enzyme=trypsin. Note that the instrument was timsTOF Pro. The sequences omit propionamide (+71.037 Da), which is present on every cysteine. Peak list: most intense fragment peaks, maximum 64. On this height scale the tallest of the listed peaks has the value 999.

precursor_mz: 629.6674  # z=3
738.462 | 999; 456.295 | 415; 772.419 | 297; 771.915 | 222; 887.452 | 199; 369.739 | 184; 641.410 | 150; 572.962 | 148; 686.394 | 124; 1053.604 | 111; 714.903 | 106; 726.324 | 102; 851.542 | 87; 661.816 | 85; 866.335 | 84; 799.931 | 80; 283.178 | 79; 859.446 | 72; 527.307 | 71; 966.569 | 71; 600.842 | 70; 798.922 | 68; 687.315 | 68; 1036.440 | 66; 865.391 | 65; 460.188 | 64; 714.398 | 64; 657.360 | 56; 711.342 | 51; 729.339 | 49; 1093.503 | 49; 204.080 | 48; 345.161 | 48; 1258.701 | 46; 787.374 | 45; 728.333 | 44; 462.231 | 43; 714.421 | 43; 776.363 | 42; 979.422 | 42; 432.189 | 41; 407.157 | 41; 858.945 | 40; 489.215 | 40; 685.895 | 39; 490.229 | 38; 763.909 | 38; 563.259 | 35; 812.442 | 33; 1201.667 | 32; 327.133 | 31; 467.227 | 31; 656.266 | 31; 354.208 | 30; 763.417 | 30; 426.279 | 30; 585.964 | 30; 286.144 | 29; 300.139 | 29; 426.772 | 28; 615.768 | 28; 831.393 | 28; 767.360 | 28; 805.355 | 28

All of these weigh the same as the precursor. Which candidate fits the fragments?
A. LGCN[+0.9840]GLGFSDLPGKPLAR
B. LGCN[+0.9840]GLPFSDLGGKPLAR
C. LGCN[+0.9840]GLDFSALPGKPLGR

Option A, LGCN[+0.9840]GLGFSDLPGKPLAR.

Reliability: high, 98%
Peaks accounted for:
283.18: internal PGK
345.16: b3
369.74: y7²⁺
407.16: internal GFSD
426.28: y8²⁺
432.19: a4
456.30: y4
460.19: b4
527.31: y10²⁺
572.96: y16³⁺
600.84: y11²⁺
641.41: y6
685.90: y13²⁺
687.32: b7
714.40: y14²⁺
714.90: y14²⁺+i
738.46: y7
763.42: y15-NH3²⁺
771.92: y15²⁺
772.42: y15²⁺+i
851.54: y8
858.95: y16²⁺
859.45: y16²⁺+i
887.45: y17²⁺
966.57: y9
1036.44: b10
1053.60: y10